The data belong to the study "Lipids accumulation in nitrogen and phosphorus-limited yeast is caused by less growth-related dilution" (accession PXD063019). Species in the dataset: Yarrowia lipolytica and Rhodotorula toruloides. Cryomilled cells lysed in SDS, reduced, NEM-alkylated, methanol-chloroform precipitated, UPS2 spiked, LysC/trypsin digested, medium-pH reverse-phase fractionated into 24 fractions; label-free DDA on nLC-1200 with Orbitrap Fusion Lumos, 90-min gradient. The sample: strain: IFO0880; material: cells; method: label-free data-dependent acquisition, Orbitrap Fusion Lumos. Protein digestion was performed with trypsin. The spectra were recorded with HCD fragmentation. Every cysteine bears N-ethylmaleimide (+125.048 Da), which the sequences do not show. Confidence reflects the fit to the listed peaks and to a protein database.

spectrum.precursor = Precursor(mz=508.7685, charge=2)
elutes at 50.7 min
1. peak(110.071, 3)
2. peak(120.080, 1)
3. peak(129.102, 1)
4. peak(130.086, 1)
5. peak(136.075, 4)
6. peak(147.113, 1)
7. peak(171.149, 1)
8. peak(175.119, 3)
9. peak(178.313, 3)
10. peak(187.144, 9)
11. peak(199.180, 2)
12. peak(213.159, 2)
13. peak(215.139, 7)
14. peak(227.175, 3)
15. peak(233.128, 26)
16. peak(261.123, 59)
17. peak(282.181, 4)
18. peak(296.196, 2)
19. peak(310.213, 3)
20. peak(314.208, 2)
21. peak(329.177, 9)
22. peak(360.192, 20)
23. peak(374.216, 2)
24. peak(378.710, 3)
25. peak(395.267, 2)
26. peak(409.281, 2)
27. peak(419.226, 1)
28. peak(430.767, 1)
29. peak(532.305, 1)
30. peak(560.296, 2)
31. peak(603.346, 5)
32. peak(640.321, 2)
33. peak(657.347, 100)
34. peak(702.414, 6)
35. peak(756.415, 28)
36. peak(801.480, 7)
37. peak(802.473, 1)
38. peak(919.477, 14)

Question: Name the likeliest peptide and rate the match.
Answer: PYVPWAQR
Certainty: very strong
Close rivals: none in contention

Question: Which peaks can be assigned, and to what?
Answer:
657.347,y(5)+
261.123,b(2)+
756.415,y(6)+
233.128,a(2)+
360.192,b(3)+
919.477,y(7)+
329.177,y(5)++
136.075,Y immonium
378.710,y(6)++
175.119,y(1)+
560.296,y(4)+
374.216,y(3)+
640.321,y(5)-NH3+